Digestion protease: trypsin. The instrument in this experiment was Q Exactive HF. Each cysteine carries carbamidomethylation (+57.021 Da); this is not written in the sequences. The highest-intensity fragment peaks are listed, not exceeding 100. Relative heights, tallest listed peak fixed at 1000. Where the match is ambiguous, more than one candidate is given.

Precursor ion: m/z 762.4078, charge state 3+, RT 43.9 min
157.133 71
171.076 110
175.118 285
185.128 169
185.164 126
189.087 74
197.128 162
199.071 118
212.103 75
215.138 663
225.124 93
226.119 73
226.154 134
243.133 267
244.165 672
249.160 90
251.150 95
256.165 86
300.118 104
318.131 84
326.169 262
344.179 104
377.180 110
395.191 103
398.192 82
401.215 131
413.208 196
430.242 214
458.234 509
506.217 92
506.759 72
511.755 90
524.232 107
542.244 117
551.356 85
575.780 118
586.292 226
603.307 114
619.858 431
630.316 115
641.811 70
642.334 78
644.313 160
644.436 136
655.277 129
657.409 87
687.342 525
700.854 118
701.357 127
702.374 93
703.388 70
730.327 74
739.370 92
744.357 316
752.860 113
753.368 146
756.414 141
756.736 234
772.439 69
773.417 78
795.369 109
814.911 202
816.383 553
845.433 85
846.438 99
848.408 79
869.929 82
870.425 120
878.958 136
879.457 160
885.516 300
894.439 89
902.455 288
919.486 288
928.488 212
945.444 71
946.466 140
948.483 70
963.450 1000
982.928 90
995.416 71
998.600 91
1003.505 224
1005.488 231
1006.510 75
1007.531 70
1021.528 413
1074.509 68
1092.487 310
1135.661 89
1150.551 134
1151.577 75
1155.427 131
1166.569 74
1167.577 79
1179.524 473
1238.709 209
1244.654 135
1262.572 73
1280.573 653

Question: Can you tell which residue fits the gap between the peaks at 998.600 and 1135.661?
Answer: Here the gap is 137.061, a match for histidine (H) with its residue mass of 137.059.

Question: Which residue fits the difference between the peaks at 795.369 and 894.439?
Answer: For a gap of 99.070, the match is valine (V), with residue mass 99.068.

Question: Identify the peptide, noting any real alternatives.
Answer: IRDSHGEVQQHLLDKVWPK (0.99)

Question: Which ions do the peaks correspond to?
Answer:
y2: 244.165
y3: 430.242
y5: 657.409
y6: 772.439
y7: 885.516
y8: 998.600
y9: 1135.661
b7: 795.369
b7++: 398.192
b8: 894.439
b9++: 511.755
b10: 1150.551
b10++: 575.780
b11++: 644.313
b12++: 700.854
b14++: 814.911
b15++: 878.958
b16++: 928.488
b17++: 1021.528
y2-H2O: 226.154
b9-NH3: 1005.488
b16-H2O++: 919.486
precursor-H2O+++: 756.414
precursor-NH3+++: 756.736
b12++ isotope: 701.357
b15++ isotope: 879.457